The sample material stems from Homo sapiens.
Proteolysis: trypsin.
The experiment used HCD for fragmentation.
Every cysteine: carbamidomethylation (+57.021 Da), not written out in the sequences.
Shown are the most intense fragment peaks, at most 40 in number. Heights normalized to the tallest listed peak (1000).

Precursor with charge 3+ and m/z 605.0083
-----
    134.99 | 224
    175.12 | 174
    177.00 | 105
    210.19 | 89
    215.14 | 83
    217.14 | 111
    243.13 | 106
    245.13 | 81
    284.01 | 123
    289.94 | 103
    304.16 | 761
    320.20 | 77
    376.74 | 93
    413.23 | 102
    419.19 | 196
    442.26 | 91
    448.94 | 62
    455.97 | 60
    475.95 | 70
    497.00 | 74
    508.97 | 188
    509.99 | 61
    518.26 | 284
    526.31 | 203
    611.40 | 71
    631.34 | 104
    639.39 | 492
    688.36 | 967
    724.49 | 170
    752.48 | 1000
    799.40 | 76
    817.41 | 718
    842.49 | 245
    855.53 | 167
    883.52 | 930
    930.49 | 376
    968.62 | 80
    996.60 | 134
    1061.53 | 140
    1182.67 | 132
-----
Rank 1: RQQLLLMLEGLVDER [99%]
Modifications: none
Chemical formula: C78H137N23O24S
Theoretical neutral mass: 1811.9928 Da
Error: +5.7 ppm
Backbone bonds with an ion: 12 of 14
Protein: Myomegalin (PDE4DIP, Q5VU43)
Species: Homo sapiens
Measured neutral mass: 1812.003 Da
Assigned peaks: 752.48 [b6] | 688.36 [y6] | 883.52 [b7] | 304.16 [y2] | 817.41 [y7] | 639.39 [b5] | 930.49 [y8] | 518.26 [y4] | 526.31 [b4] | 419.19 [y3] | 175.12 [y1] | 724.49 [a6] | 855.53 [a7] | 1061.53 [y9] | 996.60 [b8] | 1182.67 [b10] | 217.14 [int LM-CO] | 243.13 [int LE] | 631.34 [y5] | 413.23 [b3] | 376.74 [b6++] | 442.26 [b7++] | 215.14 [int LE-CO] | 245.13 [int LM] | 968.62 [a8] | 320.20 [b5++] | 799.40 [y7-H2O] | 611.40 [a5]